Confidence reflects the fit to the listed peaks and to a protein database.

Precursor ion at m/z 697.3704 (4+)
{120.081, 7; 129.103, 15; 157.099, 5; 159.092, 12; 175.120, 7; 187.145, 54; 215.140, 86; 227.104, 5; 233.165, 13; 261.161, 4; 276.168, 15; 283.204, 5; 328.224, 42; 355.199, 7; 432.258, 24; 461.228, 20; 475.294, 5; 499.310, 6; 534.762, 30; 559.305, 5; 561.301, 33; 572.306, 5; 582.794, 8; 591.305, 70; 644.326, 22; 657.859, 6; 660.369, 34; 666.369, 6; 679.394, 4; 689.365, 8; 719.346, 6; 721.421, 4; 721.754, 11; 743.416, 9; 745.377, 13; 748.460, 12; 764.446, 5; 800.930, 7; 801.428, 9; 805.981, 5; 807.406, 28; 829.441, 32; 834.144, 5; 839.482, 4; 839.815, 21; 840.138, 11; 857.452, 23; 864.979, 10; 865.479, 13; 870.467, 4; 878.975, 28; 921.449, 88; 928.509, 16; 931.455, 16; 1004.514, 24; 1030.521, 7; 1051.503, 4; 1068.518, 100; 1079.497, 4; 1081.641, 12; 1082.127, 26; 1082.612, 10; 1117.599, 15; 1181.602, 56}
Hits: unknown

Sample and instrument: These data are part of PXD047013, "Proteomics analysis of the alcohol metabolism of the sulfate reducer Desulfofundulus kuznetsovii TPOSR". The sample was obtained from Desulfofundulus sp. TPOSR. Sample details: strain: TPOSR (DSM 110707); genome: GCF_011393055.1; material: cells; treatment: lactate (20 mM) as electron donor; time: mid-exponential phase. enzyme=trypsin. MS/MS on Orbitrap Exploris 480, fragmentation by HCD.